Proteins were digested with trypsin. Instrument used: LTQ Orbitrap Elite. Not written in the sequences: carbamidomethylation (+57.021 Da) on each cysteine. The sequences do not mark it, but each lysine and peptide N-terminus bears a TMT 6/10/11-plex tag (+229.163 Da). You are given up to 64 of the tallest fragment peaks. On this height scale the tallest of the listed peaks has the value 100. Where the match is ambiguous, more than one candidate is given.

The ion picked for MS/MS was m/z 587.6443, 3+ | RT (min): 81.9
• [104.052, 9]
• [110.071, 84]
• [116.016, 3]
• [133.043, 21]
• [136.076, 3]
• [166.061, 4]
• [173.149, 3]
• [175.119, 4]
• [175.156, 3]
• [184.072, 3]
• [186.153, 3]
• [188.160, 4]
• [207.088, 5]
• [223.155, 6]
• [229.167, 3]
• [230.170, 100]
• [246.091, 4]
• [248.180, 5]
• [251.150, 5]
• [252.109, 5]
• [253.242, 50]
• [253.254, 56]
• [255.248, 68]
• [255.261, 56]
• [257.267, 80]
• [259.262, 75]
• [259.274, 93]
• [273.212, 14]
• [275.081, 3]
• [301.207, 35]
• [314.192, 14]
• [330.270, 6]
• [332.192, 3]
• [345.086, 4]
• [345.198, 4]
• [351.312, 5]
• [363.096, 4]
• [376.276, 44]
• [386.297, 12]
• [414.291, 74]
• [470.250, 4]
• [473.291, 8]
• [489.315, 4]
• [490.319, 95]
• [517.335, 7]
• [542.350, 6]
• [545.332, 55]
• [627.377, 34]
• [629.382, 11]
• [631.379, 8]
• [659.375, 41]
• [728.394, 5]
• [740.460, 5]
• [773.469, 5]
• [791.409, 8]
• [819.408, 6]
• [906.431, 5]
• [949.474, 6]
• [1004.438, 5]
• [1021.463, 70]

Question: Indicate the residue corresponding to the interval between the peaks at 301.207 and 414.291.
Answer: The distance between the peaks is 113.084, which fits the residue mass of leucine or isoleucine (L/I), 113.084.

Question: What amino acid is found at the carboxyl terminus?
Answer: K, that is, lysine.

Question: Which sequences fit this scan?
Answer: ALMNCSDLHNK (firm)

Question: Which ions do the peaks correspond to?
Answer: 104.05 is immonium M; 110.07 is immonium H; 133.04 is immonium C(cam); 223.16 is int(LH-CO); 230.17 is tag ion; 246.09 is int(MN); 251.15 is int(LH); 252.11 is int(HN); 273.21 is a1; 275.08 is int(NC); 301.21 is b1; 314.19 is y3++; 345.09 is int(CSD-H2O); 363.10 is int(CSD); 376.28 is y1; 386.30 is a2; 414.29 is b2; 473.29 is y2-NH3; 490.32 is y2; 517.34 is a3; 545.33 is b3; 627.38 is y3; 631.38 is a4; 659.38 is b4; 740.46 is y4; 791.41 is a5; 819.41 is b5; 906.43 is b6; 1004.44 is b7-NH3; 1021.46 is b7

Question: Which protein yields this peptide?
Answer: Carnitine O-palmitoyltransferase 2 (MGAL_10B052332, A0A8B6EIF1), residues 543 to 553.

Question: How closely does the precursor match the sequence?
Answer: The m/z should be 587.6444 in theory, so the error is -0.2 ppm.

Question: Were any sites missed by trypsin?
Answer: No.

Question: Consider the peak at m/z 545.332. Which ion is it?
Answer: Peak at m/z 545.332, assigned b3: the first 3 residues (ALM), charge 1+.